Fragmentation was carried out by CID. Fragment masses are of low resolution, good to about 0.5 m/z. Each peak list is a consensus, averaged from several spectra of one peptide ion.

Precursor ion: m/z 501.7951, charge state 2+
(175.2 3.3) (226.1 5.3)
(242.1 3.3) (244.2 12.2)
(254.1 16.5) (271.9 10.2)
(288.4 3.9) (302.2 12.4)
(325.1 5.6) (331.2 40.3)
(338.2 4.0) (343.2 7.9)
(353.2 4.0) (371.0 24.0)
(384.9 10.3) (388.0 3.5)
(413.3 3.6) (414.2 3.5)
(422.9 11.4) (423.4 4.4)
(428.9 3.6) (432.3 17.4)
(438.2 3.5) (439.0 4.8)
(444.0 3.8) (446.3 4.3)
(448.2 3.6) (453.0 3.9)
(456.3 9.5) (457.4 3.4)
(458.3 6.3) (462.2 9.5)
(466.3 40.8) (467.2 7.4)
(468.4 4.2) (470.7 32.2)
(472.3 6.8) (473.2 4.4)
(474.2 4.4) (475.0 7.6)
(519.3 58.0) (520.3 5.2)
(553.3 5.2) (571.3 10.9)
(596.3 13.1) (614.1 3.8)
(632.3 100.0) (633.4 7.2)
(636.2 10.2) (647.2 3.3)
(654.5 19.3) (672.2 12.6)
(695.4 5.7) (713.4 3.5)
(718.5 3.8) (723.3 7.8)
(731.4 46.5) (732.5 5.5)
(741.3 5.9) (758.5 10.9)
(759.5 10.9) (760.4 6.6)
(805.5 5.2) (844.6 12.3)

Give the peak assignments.
331.2 -> y3 +SPK; 432.3 -> y4 +T; 519.3 -> y5 +S; 632.3 -> y6 +L; 731.4 -> y7 +V; 844.6 -> y8 +L; 422.9 -> y8(2+); 271.9 -> b3 +GTL; 371.0 -> b4 +V; 571.3 -> b6 +LS; 672.2 -> b7 +T; 759.5 -> b8 +S; 226.1 -> y2-H2O; 713.4 -> y7-H2O; 254.1 -> b3-H2O; 353.2 -> b4-H2O; 466.3 -> b5-H2O; 553.3 -> b6-H2O; 654.5 -> b7-H2O; 343.2 -> a4; 456.3 -> a5; 244.2 -> y2 or a3; 467.2 -> b5-H2O isotope; 520.3 -> y5 isotope; 633.4 -> y6 isotope; 732.5 -> y7 isotope; 760.4 -> b8 isotope

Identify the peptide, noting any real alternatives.
GTLVLSTSPK - firm

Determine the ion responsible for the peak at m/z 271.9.
That peak, m/z 271.9, is b3: the first 3 residues (GTL), charge 1+.

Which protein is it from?
Alcohol dehydrogenase (adh1, P00332), residues 244 to 253.

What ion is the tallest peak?
Ion: y6. m/z: 632.3. Corresponds to the last 6 residues (LSTSPK), charge 1+.

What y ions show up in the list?
y3, y4, y5, y6, y7 and y8.